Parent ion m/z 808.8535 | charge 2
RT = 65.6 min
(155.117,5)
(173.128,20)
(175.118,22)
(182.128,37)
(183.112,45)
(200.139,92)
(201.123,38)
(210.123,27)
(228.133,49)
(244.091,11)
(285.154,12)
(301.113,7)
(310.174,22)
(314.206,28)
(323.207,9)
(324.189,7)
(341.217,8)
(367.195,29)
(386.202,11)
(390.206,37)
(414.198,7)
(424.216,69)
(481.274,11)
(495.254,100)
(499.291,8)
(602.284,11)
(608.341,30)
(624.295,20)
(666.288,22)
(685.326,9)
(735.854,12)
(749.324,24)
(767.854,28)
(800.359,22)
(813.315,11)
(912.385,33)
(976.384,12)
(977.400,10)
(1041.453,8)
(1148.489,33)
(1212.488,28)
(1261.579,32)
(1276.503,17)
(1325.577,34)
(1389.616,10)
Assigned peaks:
y1: 175.118
y3: 390.206
y5: 666.288
y6: 813.315
y7: 976.384
y10: 1276.503
b2: 228.133
b3: 341.217
y5-CH4SO: 602.284
y6-CH4SO: 749.324
y7-CH4SO: 912.385
y10-CH4SO: 1212.488
y11-CH4SO: 1325.577
b2-H2O: 210.123
b3-H2O: 323.207
b3-NH3: 324.189
b5-NH3: 495.254
b6-NH3: 624.295
a2: 200.139
int LGN: 285.154
int GNE: 301.113
int LGNE: 414.198
First choice: QVLGNEYM[Oxidation]M[Oxidation]ESQR (confidence 0.99)
Mods: oxidation on M8 and oxidation on M9
Molecular formula: C65H105N19O25S2
Precursor mass error: -2.8 ppm
Explained intensity: 53%
Backbone bonds with an ion: 7 of 12
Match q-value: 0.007
Precursor neutral mass: 1615.692 Da
Residues whose order the peaks leave open: Q1-V2, G4-E6, M9-E10, S11-Q12

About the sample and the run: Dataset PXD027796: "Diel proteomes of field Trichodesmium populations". Recorded for this sample: organism: Trichodesmium; material: colonies of mixed morphology; setting: open ocean surface, subtropical Atlantic; extract: SDS protein extract, tryptic digest. Cleavage enzyme: trypsin. MS instrument: Q Exactive HF.